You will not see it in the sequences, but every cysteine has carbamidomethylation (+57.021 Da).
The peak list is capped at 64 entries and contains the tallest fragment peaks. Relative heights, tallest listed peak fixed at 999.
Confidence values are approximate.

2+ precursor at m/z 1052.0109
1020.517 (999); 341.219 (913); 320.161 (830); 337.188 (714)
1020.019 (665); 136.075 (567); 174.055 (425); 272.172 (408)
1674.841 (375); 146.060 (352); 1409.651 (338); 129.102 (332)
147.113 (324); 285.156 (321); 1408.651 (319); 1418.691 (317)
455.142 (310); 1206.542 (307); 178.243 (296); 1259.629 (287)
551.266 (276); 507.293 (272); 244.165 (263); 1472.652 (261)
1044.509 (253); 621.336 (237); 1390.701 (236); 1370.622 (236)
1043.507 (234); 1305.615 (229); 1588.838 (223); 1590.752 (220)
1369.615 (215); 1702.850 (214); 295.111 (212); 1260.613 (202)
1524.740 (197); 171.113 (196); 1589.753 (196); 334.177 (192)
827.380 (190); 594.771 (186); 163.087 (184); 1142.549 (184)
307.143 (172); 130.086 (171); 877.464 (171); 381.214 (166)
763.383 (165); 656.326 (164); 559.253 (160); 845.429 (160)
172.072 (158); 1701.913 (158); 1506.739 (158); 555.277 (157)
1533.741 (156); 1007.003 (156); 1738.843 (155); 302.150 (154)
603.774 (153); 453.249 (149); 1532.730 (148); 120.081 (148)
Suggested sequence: M(+15.99)SDADRLQTTAYLNGIW(+3.99)K (tentative)
Ions assigned:
| m/z | ion |
|---|---|
| 129.102 | y1-H2O |
| 130.086 | y1-NH3 |
| 136.075 | immonium Y |
| 147.113 | y1 |
| 285.156 | internal LNG |
| 320.161 | y2-NH3 |
| 337.188 | y2 |
| 507.293 | y4 |
| 559.253 | b10-H2O 2+ |
| 594.771 | b11-H2O 2+ |
| 603.774 | b11 2+ |
| 621.336 | y5 |
| 827.380 | b15 2+ |
| 877.464 | y15 2+ |
| 1020.019 | precursor-CH4SO 2+ |
| 1020.517 | precursor-CH4SO 2+ M+1 |
| 1043.507 | precursor-NH3 2+ |
| 1142.549 | b11-CH4SO |
| 1206.542 | b11 |
| 1305.615 | b12-CH4SO |
| 1369.615 | b12 |
| 1370.622 | b12 M+1 |
| 1418.691 | b13-CH4SO |
| 1532.730 | b14-CH4SO |
| 1533.741 | b14-CH4SO M+1 |
| 1589.753 | b15-CH4SO |
| 1590.752 | b15-CH4SO M+1 |
| 1702.850 | b16-CH4SO |

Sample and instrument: Sampled organism(s): Prevotella intermedia ATCC 25611 = DSM 20706. Sample conditions: strain: ATCC 25611; medium: brain-heart infusion and tryptic soy broth with hemin, vitamin K and cysteine; time: 24 h growth. Enzymatic digestion was performed using trypsin. MS used: Orbitrap Fusion Lumos.